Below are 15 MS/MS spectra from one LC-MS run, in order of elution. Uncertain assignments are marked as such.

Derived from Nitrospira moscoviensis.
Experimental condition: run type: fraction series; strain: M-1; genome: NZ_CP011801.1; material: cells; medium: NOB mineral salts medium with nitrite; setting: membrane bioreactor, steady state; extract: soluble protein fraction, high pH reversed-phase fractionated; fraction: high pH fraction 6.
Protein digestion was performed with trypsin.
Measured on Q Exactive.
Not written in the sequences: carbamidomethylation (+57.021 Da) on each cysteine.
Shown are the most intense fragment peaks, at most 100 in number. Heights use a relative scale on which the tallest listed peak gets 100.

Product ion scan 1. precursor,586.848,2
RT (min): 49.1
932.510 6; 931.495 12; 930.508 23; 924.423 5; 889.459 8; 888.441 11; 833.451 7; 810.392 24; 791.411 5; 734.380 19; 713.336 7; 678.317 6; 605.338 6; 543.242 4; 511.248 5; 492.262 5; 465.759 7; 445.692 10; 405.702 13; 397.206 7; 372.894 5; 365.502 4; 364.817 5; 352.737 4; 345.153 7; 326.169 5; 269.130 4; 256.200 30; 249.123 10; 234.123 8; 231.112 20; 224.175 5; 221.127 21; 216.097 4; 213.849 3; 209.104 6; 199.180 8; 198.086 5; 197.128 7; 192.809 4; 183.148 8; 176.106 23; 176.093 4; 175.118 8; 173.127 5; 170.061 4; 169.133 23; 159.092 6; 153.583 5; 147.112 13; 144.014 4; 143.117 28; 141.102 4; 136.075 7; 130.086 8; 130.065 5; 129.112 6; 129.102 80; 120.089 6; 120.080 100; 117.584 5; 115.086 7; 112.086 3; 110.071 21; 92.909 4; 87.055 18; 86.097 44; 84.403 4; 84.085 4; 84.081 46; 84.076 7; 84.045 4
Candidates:
* KLPVELVSMR with an M+1 precursor: 0.90
Marked peaks:
175.12 y1
492.26 y4
605.34 y5
734.38 y6
833.45 y7
930.51 y8
465.76 y8++
224.18 b2-H2O
84.05 E-H2O immonium
84.08 K-NH3 immonium
86.10 L/I immonium
112.09 R-NH3 immonium
129.11 R immonium

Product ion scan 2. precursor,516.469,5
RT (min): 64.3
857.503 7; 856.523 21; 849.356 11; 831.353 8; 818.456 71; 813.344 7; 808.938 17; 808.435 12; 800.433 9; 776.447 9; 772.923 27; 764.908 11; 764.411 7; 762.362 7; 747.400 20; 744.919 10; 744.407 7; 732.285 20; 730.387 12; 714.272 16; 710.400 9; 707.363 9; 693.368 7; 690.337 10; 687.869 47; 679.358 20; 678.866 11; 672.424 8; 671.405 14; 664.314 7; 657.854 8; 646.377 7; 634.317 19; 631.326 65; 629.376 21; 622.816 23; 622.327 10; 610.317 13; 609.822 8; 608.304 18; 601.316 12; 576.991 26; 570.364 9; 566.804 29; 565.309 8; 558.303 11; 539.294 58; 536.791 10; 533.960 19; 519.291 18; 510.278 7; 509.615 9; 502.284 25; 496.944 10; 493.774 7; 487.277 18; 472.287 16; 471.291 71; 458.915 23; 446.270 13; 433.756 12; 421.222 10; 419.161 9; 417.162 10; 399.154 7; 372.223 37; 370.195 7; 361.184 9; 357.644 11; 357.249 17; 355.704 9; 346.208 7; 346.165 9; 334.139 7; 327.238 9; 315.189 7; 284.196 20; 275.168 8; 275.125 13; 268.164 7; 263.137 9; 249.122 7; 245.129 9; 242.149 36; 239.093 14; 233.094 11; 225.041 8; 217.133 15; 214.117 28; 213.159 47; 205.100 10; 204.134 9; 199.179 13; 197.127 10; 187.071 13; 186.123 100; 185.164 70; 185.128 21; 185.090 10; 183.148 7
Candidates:
* MTGEETTVLAGLLEEHRPQPGRR with an M+1 precursor: 0.99
Marked peaks:
710.40 y6
355.70 y6++
433.76 y7++
502.28 y8++
566.80 y9++
631.33 y10++
421.22 y10+++
687.87 y11++
458.92 y11+++
744.41 y12++
772.92 y13++
808.44 y14++
539.29 y14+++
576.99 y15+++
233.09 b2
419.16 b4
849.36 b8
693.37 y6-NH3
493.77 y8-NH3++
558.30 y9-NH3++
622.33 y10-H2O++
622.82 y10-NH3++
678.87 y11-H2O++
679.36 y11-NH3++
764.41 y13-NH3++
732.29 b7-H2O
831.35 b8-H2O
205.10 a2
242.15 int(LAG)
284.20 int(VLA)
417.16 int(TGEE)
764.91 y13-NH3++ isotope
808.94 y14++ isotope

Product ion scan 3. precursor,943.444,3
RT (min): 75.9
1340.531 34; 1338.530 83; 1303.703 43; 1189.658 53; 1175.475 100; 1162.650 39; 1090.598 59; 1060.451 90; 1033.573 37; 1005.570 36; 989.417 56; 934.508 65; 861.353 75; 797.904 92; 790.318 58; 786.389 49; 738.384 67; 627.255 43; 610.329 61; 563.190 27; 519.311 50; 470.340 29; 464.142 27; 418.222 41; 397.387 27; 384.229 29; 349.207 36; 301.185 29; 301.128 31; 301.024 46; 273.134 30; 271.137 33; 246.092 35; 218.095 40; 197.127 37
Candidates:
* LNRPEQPVVGVNWYDAQAYCEYR with an M+1 precursor: 0.99
Marked peaks:
627.26 y4
790.32 y5
861.35 y6
989.42 y7
1060.45 y8
1175.48 y9
1338.53 y10
384.23 b3
610.33 b5
738.38 b6
418.22 b7++
934.51 b8
1033.57 b9
1090.60 b10
1189.66 b11
1303.70 b12
197.13 int(PV)
271.14 int(GVN)
273.13 int(NW-CO)
301.13 int(NW)

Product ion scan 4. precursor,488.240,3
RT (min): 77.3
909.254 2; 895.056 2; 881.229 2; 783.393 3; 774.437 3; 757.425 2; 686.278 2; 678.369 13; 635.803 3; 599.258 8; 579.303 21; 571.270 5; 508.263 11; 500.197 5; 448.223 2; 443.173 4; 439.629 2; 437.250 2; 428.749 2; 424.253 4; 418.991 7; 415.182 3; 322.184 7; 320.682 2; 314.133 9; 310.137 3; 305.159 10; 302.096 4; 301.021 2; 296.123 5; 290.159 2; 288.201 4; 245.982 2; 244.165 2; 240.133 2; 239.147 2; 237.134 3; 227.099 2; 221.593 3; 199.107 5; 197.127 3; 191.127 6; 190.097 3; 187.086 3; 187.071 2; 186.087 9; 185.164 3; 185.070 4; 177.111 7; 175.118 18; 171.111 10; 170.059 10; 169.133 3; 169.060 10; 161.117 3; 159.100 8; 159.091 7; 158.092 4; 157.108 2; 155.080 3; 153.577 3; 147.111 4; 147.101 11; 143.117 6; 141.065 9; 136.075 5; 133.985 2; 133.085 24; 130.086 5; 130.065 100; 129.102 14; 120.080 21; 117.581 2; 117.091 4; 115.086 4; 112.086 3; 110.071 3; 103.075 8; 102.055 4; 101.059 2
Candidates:
* ANPTDEGVVAWFR with an M+1 precursor: 0.98
Marked peaks:
175.12 y1
322.18 y2
508.26 y3
579.30 y4
678.37 y5
186.09 b2
157.11 y1-H2O
305.16 y2-NH3
169.06 b2-NH3
158.09 a2
296.12 int(PTD-H2O)
302.10 int(DEG)
314.13 int(PTD)
443.17 int(PTDE)
500.20 int(PTDEG)
102.06 E immonium
112.09 R-NH3 immonium
120.08 F immonium
159.09 W immonium

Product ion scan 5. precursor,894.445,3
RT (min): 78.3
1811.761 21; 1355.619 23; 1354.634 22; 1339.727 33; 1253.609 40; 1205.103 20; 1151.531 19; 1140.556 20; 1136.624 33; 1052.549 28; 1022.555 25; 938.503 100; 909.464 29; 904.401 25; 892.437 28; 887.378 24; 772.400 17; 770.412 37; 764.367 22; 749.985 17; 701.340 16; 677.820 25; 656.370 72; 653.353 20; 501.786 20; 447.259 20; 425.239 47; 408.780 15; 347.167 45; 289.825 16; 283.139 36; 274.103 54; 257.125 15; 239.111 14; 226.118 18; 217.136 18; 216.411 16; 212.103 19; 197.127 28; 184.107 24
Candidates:
* AVGVNM(ox)NMAPVLDVNSNPANPVIGDR with an M+1 precursor: 0.50
* AVGVNMNM(ox)APVLDVNSNPANPVIGDR with an M+1 precursor: 0.40
The peaks do not settle the modification site.
Marked peaks for the first candidate:
347.17 y3
656.37 y6
770.41 y7
938.50 y9
1052.55 y10
1253.61 y12
904.40 b9
887.38 b9-NH3
283.14 int(NPA)
425.24 int(PVLD)

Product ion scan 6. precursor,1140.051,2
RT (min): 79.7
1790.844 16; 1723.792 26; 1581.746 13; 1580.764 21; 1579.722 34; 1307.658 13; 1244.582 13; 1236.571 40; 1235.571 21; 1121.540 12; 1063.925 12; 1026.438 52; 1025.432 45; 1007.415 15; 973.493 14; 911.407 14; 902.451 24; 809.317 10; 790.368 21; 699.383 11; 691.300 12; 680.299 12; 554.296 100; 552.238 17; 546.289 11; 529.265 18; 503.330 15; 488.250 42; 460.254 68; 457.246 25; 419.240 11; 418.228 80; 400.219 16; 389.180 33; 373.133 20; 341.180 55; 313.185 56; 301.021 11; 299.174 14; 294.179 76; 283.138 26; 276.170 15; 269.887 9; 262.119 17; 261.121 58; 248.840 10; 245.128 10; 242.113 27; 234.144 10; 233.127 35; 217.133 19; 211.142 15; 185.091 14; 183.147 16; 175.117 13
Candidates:
* FNEELANAGVM(ox)LAGEGLQPSSK with an M+1 precursor: 0.90
Marked peaks:
234.14 y2
418.23 y4
546.29 y5
902.45 y9
973.49 y10
262.12 b2
400.22 y4-H2O
529.27 y5-NH3

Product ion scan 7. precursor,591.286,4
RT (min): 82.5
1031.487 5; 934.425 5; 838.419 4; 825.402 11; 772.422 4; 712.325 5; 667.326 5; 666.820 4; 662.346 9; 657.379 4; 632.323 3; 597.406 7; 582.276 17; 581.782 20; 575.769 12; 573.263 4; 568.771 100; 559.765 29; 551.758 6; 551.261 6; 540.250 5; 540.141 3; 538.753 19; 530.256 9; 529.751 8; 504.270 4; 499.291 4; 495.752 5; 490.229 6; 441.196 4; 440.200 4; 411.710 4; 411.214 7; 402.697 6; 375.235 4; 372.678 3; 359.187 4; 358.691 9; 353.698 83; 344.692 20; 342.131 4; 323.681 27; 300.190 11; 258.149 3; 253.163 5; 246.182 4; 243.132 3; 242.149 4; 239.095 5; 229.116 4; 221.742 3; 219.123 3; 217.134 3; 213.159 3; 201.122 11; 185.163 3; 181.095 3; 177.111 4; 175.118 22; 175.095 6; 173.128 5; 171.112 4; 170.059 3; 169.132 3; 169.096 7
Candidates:
* LRPHEIEDCLCIYASELSR with an M+1 precursor: 0.90
Marked peaks:
175.12 y1
375.24 y3
662.35 y6
825.40 y7
495.75 b8++
575.77 b9++
712.33 b11++
253.16 b2-NH3

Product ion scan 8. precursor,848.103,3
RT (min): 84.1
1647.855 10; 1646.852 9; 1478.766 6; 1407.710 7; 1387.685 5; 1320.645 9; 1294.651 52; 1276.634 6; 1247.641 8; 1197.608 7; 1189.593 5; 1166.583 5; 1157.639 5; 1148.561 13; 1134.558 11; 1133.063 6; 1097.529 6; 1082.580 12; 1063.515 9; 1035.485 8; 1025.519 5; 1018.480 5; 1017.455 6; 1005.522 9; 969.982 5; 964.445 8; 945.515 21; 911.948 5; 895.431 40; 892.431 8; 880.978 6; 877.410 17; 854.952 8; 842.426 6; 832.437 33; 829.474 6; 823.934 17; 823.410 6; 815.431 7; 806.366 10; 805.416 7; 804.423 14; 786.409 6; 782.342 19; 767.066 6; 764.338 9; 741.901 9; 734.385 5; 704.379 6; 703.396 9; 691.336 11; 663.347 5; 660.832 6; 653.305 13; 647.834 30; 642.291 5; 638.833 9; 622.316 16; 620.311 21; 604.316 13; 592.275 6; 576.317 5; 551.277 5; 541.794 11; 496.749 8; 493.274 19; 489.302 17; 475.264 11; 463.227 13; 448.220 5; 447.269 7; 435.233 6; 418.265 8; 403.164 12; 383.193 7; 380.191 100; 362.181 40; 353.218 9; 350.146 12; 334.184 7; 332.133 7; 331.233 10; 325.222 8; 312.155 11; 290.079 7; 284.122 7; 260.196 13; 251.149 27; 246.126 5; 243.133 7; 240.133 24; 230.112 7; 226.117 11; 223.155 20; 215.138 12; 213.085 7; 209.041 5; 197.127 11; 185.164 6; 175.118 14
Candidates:
* ELHIECLPAALPDHIEVDASALK with an M+1 precursor: 0.99
Marked peaks:
260.20 y2
331.23 y3
418.27 y4
489.30 y5
703.40 y7
832.44 y8
945.52 y9
1082.58 y10
541.79 y10++
1197.61 y11
1294.65 y12
647.83 y12++
704.38 y13++
1478.77 y14
1646.85 y16
823.93 y16++
243.13 b2
380.19 b3
493.27 b4
622.32 b5
782.34 b6
895.43 b7
448.22 b7++
496.75 b8++
1063.52 b9
1134.56 b10
1247.64 b11
1276.63 y12-H2O
638.83 y12-H2O++
815.43 y16-NH3++
362.18 b3-H2O
475.26 b4-H2O
764.34 b6-H2O
877.41 b7-H2O
215.14 a2
213.09 int(PD)
223.16 int(LH-CO)
230.11 int(ASA)
240.13 int(PAA)
251.15 int(LH)
290.08 int(EC)
350.15 int(PDH)
353.22 int(LPAA)
403.16 int(IEC)
463.23 int(LPDH)
691.34 int(PDHIEV)
1647.86 y16 isotope

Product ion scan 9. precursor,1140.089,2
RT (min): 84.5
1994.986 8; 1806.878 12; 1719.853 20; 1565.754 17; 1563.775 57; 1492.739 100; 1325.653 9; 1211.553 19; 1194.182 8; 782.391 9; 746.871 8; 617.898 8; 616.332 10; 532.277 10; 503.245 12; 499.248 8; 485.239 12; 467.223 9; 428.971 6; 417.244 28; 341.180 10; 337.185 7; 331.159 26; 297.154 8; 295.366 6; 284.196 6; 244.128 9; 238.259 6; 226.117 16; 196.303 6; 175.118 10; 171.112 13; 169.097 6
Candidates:
* VAISTSGVAPALSGFMKEDLER with an M+1 precursor: 0.99
Marked peaks:
175.12 y1
417.24 y3
1211.55 y10
1492.74 y13
746.87 y13++
1563.78 y14
782.39 y14++
1719.85 y16
1806.88 y17
1994.99 y19
171.11 b2
284.20 b3
616.33 b7
169.10 int(AP)
226.12 int(SGV-H2O)
244.13 int(SGV)

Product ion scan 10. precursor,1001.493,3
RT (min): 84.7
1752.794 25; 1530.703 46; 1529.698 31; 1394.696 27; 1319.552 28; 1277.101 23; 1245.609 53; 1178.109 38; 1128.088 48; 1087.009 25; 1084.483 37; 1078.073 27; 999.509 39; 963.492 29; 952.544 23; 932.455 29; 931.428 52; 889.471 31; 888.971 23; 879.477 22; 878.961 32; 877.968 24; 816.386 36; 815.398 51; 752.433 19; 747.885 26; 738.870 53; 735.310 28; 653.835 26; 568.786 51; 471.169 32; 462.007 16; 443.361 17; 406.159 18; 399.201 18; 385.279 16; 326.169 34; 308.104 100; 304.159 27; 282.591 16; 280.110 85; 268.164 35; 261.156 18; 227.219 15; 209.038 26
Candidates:
* GRYYNVVFHIGSTYVPVSDETVEELK with an M+1 precursor: 0.50
* something else: 0.50
Marked peaks:
1245.61 y11
1394.70 y24++
999.51 b8
568.79 b9++
653.84 b11++
747.89 b13++
878.96 b15++
738.87 b13-H2O++

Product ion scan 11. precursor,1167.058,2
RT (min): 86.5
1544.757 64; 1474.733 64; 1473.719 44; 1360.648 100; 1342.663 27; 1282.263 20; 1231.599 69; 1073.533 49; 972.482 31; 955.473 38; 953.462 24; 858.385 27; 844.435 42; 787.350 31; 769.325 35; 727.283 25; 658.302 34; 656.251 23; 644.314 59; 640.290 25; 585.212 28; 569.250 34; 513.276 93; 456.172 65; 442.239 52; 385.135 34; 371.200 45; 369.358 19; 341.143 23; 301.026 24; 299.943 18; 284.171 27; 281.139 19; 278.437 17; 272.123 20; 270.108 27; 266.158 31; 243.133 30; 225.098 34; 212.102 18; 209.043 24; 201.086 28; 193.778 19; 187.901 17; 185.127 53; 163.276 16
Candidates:
* ALEGTDAEAIESATQSLMAASHK with an M+2 precursor: 0.99
Marked peaks:
284.17 y2
371.20 y3
442.24 y4
513.28 y5
644.31 y6
844.44 y8
972.48 y9
1073.53 y10
1231.60 y12
1360.65 y13
1473.72 y14
1544.76 y15
185.13 b2
658.30 b7
787.35 b8
858.39 b9
266.16 y2-H2O
955.47 y9-NH3
1342.66 y13-H2O
569.25 b6-H2O
640.29 b7-H2O
769.33 b8-H2O
953.46 b10-H2O
201.09 int(AE)
225.10 int(SH)
243.13 int(LE)
272.12 int(AEA)
1474.73 y14 isotope

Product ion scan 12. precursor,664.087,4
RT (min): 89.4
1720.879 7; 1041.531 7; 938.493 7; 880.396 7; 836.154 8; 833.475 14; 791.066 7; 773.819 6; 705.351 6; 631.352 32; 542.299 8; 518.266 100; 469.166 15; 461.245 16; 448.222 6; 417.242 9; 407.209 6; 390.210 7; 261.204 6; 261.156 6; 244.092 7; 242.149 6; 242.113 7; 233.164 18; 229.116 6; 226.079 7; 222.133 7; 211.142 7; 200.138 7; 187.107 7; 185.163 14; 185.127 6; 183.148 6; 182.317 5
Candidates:
* ENQDLKEALEDKFSFGGILGANTR with an M+1 precursor: 0.90
Marked peaks:
390.21 y3
461.25 y4
518.27 y5
631.35 y6
244.09 b2
1041.53 b9
226.08 b2-H2O
469.17 b4-H2O
185.13 int(AL)
229.12 int(DL)
242.15 int(LGA)

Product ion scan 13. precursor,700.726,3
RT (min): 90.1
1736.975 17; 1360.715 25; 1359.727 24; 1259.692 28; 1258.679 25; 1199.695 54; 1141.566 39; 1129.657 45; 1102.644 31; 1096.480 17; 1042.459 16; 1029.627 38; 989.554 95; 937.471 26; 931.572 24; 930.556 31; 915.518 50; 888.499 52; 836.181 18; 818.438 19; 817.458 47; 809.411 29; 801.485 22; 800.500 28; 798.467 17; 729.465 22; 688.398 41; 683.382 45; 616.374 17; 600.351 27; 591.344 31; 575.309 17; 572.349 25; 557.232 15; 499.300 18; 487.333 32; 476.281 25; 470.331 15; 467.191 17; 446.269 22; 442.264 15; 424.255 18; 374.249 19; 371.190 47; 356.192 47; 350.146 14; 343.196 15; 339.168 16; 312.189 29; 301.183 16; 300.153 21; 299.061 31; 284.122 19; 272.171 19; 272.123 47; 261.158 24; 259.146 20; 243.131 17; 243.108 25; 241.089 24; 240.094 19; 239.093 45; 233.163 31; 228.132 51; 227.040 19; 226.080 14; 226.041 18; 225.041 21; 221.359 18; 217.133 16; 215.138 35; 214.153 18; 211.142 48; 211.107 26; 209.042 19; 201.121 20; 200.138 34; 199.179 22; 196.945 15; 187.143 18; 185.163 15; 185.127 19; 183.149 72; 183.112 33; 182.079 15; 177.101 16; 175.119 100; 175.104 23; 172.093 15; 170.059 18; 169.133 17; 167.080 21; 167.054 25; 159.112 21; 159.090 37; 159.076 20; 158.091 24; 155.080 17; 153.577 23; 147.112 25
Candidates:
* LNQIGTLTETLDAIELAKR with an M+1 precursor: 0.99
Marked peaks:
175.12 y1
374.25 y3
487.33 y4
616.37 y5
729.47 y6
800.50 y7
915.52 y8
1129.66 y10
1258.68 y11
1359.73 y12
228.13 b2
356.19 b3
158.09 y1-NH3
211.11 b2-NH3
339.17 b3-NH3
200.14 a2
300.15 int(LDA)
442.26 int(ELAK)
1259.69 y11 isotope

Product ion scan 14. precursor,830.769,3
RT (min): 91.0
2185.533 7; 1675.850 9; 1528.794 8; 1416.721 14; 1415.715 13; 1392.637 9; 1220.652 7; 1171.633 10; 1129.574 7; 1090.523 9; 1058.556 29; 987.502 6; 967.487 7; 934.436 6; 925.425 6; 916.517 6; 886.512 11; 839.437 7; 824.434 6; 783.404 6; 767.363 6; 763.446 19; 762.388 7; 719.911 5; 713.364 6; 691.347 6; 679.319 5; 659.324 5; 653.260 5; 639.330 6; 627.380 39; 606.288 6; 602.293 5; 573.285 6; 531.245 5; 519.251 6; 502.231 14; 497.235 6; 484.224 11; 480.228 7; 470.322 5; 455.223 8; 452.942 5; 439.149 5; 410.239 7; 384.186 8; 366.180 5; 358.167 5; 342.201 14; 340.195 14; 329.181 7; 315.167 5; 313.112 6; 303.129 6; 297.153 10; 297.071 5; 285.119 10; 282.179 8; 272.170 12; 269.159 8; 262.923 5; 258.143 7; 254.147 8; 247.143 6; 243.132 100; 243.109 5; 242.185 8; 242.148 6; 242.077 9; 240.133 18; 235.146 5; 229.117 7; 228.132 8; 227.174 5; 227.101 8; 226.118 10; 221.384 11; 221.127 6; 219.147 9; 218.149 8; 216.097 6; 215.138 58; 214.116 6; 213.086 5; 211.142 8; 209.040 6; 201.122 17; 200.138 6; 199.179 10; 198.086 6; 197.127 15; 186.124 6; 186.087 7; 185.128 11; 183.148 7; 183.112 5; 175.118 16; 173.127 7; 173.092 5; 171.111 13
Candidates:
* LEVASGGTVFLDEIGDMKPALQAK with an M+1 precursor: 0.90
Marked peaks:
218.15 y2
627.38 y6
886.51 y8
1058.56 y10
1171.63 y11
1415.72 y13
1528.79 y14
1675.85 y15
243.13 b2
342.20 b3
200.14 y2-H2O
201.12 y2-NH3
329.18 y3-NH3
215.14 a2
824.43 parent-H2O+++
198.09 int(ASG-H2O)
216.10 int(ASG)
240.13 int(VAS-H2O)
258.14 int(VAS)
282.18 int(PAL)
303.13 int(SGGT)
315.17 int(VASG)
410.24 int(PALQ)
1416.72 y13 isotope

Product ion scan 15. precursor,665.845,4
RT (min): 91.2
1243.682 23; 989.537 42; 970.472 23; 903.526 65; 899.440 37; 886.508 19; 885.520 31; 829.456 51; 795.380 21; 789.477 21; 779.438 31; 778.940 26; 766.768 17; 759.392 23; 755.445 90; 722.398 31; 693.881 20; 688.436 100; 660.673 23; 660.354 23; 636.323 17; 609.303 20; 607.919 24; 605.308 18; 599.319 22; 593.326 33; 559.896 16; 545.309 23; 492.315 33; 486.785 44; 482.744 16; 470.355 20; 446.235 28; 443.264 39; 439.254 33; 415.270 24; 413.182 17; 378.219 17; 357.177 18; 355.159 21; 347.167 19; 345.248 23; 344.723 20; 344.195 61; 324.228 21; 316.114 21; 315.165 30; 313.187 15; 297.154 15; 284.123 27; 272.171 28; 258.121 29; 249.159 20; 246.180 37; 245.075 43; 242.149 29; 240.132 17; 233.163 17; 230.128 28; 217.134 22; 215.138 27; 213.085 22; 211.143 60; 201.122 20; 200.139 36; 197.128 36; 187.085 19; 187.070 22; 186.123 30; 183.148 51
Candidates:
* GKEITSPDAATAWADELNTPVFVVK with an M+1 precursor: 0.90
Marked peaks:
246.18 y2
345.25 y3
492.32 y4
688.44 y6
344.72 y6++
789.48 y7
903.53 y8
759.39 y13++
186.12 b2
315.17 b3
899.44 b9
970.47 b10
885.52 y8-H2O
886.51 y8-NH3
443.26 y8-H2O++
297.15 b3-H2O
284.12 int(PDA)
316.11 int(ADE)
344.20 int(PVF)
355.16 int(PDAA)
357.18 int(ELN)